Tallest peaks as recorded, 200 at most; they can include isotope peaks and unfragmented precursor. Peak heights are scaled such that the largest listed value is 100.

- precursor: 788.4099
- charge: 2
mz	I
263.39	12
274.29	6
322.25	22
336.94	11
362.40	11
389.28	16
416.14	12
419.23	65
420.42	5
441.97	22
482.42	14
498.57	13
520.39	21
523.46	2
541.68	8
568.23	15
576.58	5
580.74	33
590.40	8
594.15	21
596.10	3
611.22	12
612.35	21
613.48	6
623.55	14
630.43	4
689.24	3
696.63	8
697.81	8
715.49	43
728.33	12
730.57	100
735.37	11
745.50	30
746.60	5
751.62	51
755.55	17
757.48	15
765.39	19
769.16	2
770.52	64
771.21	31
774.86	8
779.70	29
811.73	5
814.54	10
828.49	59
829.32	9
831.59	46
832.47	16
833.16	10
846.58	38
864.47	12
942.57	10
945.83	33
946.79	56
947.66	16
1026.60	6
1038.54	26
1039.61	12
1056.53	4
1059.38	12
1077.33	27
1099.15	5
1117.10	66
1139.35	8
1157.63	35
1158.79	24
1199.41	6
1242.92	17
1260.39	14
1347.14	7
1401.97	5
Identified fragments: 322.25 y2 +FR; 419.23 y3 +P; 520.39 y4 +T; 730.57 y6 +PL; 831.59 y7 +T; 946.79 y8 +D; 623.55 y11++ +EGI; 630.43 b7; 745.50 b8 +D; 846.58 b9 +T; 1056.53 b11 +PL; 1157.63 b12 +T; 1401.97 b14 +PF; 814.54 y7-NH3; 612.35 b7-H2O; 828.49 b9-H2O; 1038.54 b11-H2O; 779.70 prec-H2O++; 420.42 y3 isotope; 613.48 b7-H2O isotope; 746.60 b8 isotope; 829.32 b9-H2O isotope; 832.47 y7 isotope; 947.66 y8 isotope; 1039.61 b11-H2O isotope; 1158.79 b12 isotope
Best hit: AGTTEGIDTPLTPFR (very strong, 99%)
Elemental formula: C69H110N18O24 | Theoretical neutral mass: 1574.7940 Da | Share of listed intensity explained: 47% | Backbone bonds with an ion: 8 of 14 | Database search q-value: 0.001 | From protein: tyrosinase (M408DRAFT_311628, A0A0C3ARA1) | Species: Serendipita vermifera | Precursor neutral mass: 1574.805 Da | Residues whose order the peaks leave open: A1-T4, E5-I7, P10-L11

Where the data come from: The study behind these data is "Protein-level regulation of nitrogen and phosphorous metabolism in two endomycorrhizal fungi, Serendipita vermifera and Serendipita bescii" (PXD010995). In terms of species, the sample is from Serendipita vermifera MAFF 305830. Conditions of this sample: method: 2D LC-MS/MS, LTQ Orbitrap. Digestion was done with trypsin. Low-resolution MS/MS; allow 0.5 m/z on fragment masses.